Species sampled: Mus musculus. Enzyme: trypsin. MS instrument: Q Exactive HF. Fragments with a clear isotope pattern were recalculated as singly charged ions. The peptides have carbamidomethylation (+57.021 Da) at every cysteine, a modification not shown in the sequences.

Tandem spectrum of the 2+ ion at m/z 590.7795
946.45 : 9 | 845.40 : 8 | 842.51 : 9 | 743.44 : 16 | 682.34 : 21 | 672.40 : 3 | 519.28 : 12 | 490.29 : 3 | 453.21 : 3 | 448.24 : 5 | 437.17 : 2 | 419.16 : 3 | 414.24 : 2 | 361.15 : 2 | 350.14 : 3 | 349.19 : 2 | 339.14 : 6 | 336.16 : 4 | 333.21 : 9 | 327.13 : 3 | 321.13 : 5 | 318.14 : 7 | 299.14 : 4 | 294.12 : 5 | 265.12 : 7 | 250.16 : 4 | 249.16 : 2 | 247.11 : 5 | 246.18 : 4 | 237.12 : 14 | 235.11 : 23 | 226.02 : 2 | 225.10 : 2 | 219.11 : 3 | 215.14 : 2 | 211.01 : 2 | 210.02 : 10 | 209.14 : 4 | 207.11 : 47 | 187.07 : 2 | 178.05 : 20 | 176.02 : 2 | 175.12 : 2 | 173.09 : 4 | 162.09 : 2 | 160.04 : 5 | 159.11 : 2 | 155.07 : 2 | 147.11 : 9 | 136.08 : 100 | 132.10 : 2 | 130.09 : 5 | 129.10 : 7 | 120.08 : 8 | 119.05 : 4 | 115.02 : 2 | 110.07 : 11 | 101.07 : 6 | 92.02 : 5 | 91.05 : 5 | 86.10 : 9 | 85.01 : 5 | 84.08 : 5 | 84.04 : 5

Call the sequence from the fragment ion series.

Precursor record: m/z 590.7795 | charge 2+ | neutral mass 1179.544 Da.

y series (read from the C-terminus; start 19.018, water plus a proton):
y1 147.11: +128.09 = K
y2 246.18: +99.07 = V
y3 333.21: +87.03 = S
y4 448.24: +115.03 = D
y5 519.28: +71.04 = A
y6 682.34: +163.06 = Y
y7 845.40: +163.06 = Y
y8 946.45: +101.05 = T
From the final y ion to the whole peptide (MH+): 234.10 = perhaps A + Y, or F + S, or H + P (order unknown)

From the N-terminus, the b series, with one proton (1.007) as its origin:
b2 235.11: +234.10 = perhaps A + Y, or F + S, or H + P (order unknown)
b3 336.16: +101.05 = T

So far the sequence reads [234.10 Da]TYYADSVK, with masses in place of the unread parts.

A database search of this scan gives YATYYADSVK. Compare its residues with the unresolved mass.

YA weighs 234.100, for the gap of 234.10.
Calculated mass 1179.545 Da; observed 1179.544 Da.

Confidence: 99%
Ions assigned:
mz,ion
147.11,y1
246.18,y2
333.21,y3
448.24,y4
519.28,y5
682.34,y6
845.40,y7
946.45,y8
235.11,b2
336.16,b3
129.10,y1-H2O
130.09,y1-NH3
318.14,b3-H2O
207.11,a2
173.09,int(AT)
187.07,int(AD)
237.12,int(TY-CO)
247.11,int(TY-H2O)
265.12,int(TY)
299.14,int(YY-CO)
327.13,int(YY)
350.14,int(YAD)
437.17,int(YADS)
84.08,imm(K-NH3)
136.08,imm(Y)